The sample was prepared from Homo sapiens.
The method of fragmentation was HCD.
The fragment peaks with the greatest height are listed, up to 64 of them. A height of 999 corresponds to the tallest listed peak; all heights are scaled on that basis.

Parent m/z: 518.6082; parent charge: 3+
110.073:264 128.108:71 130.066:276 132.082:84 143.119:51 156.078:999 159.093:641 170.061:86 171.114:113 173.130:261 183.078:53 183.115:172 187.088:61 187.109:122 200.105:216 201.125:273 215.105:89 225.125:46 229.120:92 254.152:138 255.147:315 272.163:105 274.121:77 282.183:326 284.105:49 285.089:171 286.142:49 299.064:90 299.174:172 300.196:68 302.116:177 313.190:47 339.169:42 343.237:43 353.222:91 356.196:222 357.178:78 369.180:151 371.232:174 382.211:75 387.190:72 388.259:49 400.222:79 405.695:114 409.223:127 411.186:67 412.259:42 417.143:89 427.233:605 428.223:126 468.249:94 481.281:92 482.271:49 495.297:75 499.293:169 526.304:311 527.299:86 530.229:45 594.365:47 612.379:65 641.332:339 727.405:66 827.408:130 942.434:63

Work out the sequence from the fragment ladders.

In neutral form, the 3+ precursor at m/z 518.6082 has a mass of 1552.803 Da.

y series, C-terminal residue first, counted from water plus a proton (19.018):
y1 156.078: +137.060 = H
y2 255.147: +99.069 = V
y3 356.196: +101.049 = T
y4 427.233: +71.037 = A
y5 526.304: +99.071 = V
y6 641.332: +115.028 = D
y7 827.408: +186.076 = W
y8 942.434: +115.026 = D
From: last y ion; to: whole peptide (MH+); difference: 611.38 = unidentified residues

With a proton (1.007) as the starting point, the b ladder from the N-terminus reads:
b2 201.125: +200.118 = possibly L/I + S, or T + V (order not shown)
b3 300.196: +99.071 = V
b4 371.232: +71.036 = A
b5 499.293: +128.061 = Q
b6 612.379: +113.086 = L/I
b7 727.405: +115.026 = D

These steps get as far as {200.118}VAQLDWDVATVH, leaving the gaps open. L = Leu or Ile.

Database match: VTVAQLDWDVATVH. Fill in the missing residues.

- VT: calculated 200.116, observed 200.118
The peptide's calculated mass is 1552.789 Da.

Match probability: 99%
Peak annotations: imm. H at 110.073; int VA-CO at 143.119; y1 at 156.078; imm. W at 159.093; int VA at 171.114; a2 at 173.130; b2-H2O at 183.115; int DV-CO at 187.109; int AQ at 200.105; b2 at 201.125; int DV at 215.105; int LD at 229.120; int TVA-H2O at 254.152; y2 at 255.147; int TVA at 272.163; int DW-CO at 274.121; b3-H2O at 282.183; int DVA at 286.142; int VAQ at 299.174; b3 at 300.196; int DW at 302.116; int AQL at 313.190; a4 at 343.237; b4-H2O at 353.222; y3 at 356.196; int QLD at 357.178; b4 at 371.232; int DVAT at 387.190; int TVAQ at 400.222; y4-H2O at 409.223; int VAQL at 412.259; int DWD at 417.143; y4 at 427.233; b5-H2O at 481.281; b5 at 499.293; y5 at 526.304; int LDWD at 530.229; b6-H2O at 594.365; b6 at 612.379; y6 at 641.332; b7 at 727.405; y7 at 827.408; y8 at 942.434